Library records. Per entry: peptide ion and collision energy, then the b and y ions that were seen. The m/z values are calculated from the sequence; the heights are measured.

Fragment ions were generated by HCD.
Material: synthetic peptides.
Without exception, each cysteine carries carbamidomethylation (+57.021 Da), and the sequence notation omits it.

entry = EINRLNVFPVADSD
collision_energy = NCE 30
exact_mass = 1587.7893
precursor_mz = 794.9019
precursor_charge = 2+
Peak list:
- 134.0448 <3> = y1
- 221.0768 <29> = y2
- 336.1038 <6> = y3
- 407.1409 <8> = y4
- 420.2403 <5> = b7++
- 493.7745 <6> = b8++
- 506.2093 <2> = y5
- 513.2780 <5> = b4
- 542.3009 <10> = b9++
- 591.8351 <2> = b10++
- 603.2620 <60> = y6
- 626.3621 <4> = b5
- 740.4050 <10> = b6
- 750.3304 <21> = y7
- 839.4734 <42> = b7
- 986.5418 <100> = b8
- 1182.6630 <23> = b10
- 1253.7001 <12> = b11
- 1346.6699 <2> = y12
- 1368.7271 <8> = b12
$$$$

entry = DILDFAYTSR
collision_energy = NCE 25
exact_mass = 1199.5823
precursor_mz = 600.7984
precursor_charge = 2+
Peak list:
- 175.1190 <2> = y1
- 229.1183 <77> = b2
- 262.1510 <5> = y2
- 342.2024 <15> = b3
- 363.1987 <12> = y3
- 372.6874 <5> = y6++
- 457.2293 <15> = b4
- 486.7429 <11> = y8++
- 526.2620 <31> = y4
- 597.2991 <47> = y5
- 604.2977 <5> = b5
- 675.3348 <5> = b6
- 744.3675 <55> = y6
- 838.3981 <1> = b7
- 859.3945 <100> = y7
- 972.4785 <95> = y8
$$$$

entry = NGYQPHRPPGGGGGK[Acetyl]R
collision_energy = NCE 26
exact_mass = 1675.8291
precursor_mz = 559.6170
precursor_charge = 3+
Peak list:
- 172.0717 <4> = b2
- 335.1350 <17> = b3
- 412.7223 <6> = y9++
- 427.2068 <3> = b7++
- 463.1936 <4> = b4
- 490.7729 <7> = y10++
- 559.3023 <56> = y11++
- 607.8287 <100> = y12++
- 671.8580 <19> = y13++
- 753.3896 <4> = y14++
- 781.9004 <1> = y15++
- 824.4373 <3> = y9
- 853.4064 <2> = b7
$$$$

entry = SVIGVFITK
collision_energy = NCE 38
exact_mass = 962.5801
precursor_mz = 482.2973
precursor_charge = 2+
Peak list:
- 147.1128 <24> = y1
- 187.1077 <90> = b2
- 248.1605 <100> = y2
- 361.2445 <52> = y3
- 389.2471 <52> = y7++
- 508.3130 <52> = y4
- 607.3813 <14> = y5
- 664.4028 <81> = y6
- 777.4869 <48> = y7
$$$$

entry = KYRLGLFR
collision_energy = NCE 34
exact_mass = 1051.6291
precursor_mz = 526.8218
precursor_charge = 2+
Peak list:
- 175.1190 <100> = y1
- 292.1656 <4> = b2
- 322.1874 <7> = y2
- 366.2318 <4> = b6++
- 381.2427 <13> = y6++
- 439.7660 <7> = b7++
- 448.2667 <15> = b3
- 462.7743 <24> = y7++
- 492.2929 <20> = y4
- 605.3770 <39> = y5
- 618.3722 <4> = b5
- 731.4563 <11> = b6
- 878.5247 <26> = b7
$$$$

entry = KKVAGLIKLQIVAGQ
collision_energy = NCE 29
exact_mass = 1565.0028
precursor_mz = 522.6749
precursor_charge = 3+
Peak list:
- 129.1022 <22> = b2++
- 147.0764 <100> = y1
- 204.0979 <89> = y2
- 214.1550 <4> = b4++
- 257.1972 <9> = b2
- 275.1350 <35> = y3
- 299.2078 <2> = b6++
- 355.7498 <1> = b7++
- 356.2656 <9> = b3
- 374.2034 <8> = y4
- 427.3027 <7> = b4
- 476.3393 <4> = b9++
- 484.3242 <5> = b5
- 487.2875 <5> = y5
- 540.3686 <32> = b10++
- 596.9106 <76> = b11++
- 597.4083 <54> = b6
- 646.4448 <76> = b12++
- 681.9634 <55> = b13++
- 710.4923 <66> = b7
- 838.5873 <4> = b8
- 856.5251 <2> = y8
- 951.6713 <4> = b9
- 1079.7300 <4> = b10
- 1192.8140 <1> = b11
$$$$

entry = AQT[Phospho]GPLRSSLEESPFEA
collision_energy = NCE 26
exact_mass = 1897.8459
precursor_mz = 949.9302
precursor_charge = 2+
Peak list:
- 200.1030 <4> = b2
- 219.0975 <7> = y2
- 366.1660 <7> = y3
- 381.1170 <9> = b3
- 463.2187 <100> = y4
- 550.2507 <33> = y5
- 675.3085 <6> = b12++
- 679.2933 <6> = y6
- 718.8245 <19> = b13++
- 767.3509 <14> = b14++
- 804.3764 <7> = b7
- 840.8851 <28> = b15++
- 891.4084 <9> = b8
- 905.4064 <43> = b16++
- 1091.5245 <11> = b10
- 1220.5671 <14> = b11
- 1349.6097 <33> = b12
- 1436.6417 <52> = b13
$$$$